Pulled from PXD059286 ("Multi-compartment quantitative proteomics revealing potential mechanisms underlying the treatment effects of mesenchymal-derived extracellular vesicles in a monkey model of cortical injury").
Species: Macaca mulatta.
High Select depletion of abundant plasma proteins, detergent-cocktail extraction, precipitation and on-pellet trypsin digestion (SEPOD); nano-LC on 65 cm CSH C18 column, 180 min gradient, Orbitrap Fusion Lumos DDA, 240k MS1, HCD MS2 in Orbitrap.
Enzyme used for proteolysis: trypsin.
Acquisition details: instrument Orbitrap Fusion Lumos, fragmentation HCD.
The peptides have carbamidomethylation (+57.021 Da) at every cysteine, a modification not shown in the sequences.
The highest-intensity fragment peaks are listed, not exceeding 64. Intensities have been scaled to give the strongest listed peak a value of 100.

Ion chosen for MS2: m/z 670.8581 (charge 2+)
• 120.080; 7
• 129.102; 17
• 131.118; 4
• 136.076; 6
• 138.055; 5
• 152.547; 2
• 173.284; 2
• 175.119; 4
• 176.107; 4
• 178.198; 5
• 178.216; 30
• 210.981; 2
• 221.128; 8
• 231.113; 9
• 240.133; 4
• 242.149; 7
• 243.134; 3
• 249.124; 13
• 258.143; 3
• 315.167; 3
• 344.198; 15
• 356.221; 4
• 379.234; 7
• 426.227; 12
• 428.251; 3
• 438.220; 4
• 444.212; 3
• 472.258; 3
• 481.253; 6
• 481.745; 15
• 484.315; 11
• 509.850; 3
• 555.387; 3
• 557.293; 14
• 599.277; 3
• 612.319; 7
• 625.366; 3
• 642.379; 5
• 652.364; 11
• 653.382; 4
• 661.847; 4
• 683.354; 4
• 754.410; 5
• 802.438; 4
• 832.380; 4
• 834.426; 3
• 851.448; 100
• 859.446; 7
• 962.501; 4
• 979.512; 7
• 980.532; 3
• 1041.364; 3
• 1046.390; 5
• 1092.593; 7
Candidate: FTLQPAAHTGAAR - 99%
Calculated mass: 1339.6997 Da; Error: +1.5 ppm; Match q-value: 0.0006; Measured neutral mass: 1339.702 Da; Order taken from the database: F1-T2, P5-A6, H8-A12
Assignments: 120.080 [immonium F] | 175.119 [y1] | 221.128 [a2] | 231.113 [b2-H2O] | 240.133 [internal-PAA] | 242.149 [internal-LQ] | 249.124 [b2] | 344.198 [b3-H2O] | 426.227 [y9++] | 472.258 [b4-H2O] | 481.253 [y10-H2O++] | 481.745 [y10-NH3++] | 612.319 [y6] | 661.847 [p-H2O++] | 683.354 [y7] | 834.426 [y9-NH3] | 851.448 [y9] | 979.512 [y10] | 1092.593 [y11]